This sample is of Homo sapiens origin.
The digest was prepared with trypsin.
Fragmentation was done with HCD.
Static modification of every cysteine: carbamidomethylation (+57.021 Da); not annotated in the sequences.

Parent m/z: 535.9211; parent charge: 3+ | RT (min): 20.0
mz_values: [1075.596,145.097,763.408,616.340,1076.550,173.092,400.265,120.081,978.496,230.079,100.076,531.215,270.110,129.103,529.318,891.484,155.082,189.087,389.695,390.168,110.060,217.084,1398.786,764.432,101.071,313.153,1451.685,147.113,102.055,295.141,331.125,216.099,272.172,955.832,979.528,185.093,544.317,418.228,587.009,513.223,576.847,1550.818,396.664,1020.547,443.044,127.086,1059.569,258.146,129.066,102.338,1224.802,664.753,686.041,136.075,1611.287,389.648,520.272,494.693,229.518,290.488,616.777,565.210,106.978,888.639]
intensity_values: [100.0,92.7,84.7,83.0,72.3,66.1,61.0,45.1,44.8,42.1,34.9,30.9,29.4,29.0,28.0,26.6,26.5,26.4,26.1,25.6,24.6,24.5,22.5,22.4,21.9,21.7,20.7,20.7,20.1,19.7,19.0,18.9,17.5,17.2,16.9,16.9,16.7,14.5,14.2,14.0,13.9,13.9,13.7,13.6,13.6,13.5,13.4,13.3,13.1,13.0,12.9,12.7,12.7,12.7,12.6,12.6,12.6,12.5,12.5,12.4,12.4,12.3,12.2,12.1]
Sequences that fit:
- ATDNEPSQFSEPRK | firm
Calculated monoisotopic mass: 1604.7431 Da
Precursor mass error: -1.0 ppm
Explained intensity: 43%
Measured neutral mass: 1604.741 Da
Order not shown by the fragments: A1-T2, D3-P6, S7-Q8, P12-R13
Peak assignments: 101.071 -> Imm-Q | 102.055 -> Imm-E | 120.081 -> Imm-F | 129.103 -> y1-H2O | 145.097 -> a2 | 147.113 -> y1 | 155.082 -> b2-H2O | 173.092 -> b2 | 270.110 -> b3-H2O | 295.141 -> internal-PSQ-H2O | 313.153 -> internal-PSQ | 331.125 -> internal-TDN | 400.265 -> y3 | 529.318 -> y4 | 616.340 -> y5 | 763.408 -> y6 | 978.496 -> y8